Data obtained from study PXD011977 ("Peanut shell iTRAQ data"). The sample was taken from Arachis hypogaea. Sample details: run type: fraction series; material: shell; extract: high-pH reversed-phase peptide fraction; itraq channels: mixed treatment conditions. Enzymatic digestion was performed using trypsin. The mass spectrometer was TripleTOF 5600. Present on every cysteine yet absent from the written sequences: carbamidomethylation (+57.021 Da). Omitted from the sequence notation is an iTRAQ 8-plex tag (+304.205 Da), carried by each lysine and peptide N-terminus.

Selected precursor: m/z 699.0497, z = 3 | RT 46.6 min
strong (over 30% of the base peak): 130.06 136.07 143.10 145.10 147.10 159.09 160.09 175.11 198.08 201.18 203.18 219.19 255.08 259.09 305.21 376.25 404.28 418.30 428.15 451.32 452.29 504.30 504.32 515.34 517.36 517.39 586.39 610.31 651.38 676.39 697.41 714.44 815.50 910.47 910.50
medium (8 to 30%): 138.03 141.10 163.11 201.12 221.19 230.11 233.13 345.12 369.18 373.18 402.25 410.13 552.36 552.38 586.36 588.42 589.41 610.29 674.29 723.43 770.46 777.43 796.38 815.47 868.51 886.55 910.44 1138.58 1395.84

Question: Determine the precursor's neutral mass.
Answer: 2094.127 Da, from (m/z − 1.00728) × 3.

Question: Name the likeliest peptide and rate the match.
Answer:
1. AQFGSDLDAATQALLNR: 99%

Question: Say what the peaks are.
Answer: 376.25 = b1, 402.25 = y3, 504.30 = b2, 515.34 = y4, 586.36 = y5, 651.38 = b3, 697.41 = y6-NH3, 714.44 = y6, 777.43 = b5-H2O, 815.47 = y7, 868.51 = y8-H2O, 910.47 = b6, 1138.58 = b8

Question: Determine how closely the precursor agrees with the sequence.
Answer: The theoretical value, m/z 699.0410, yields a relative error of +12.4 ppm.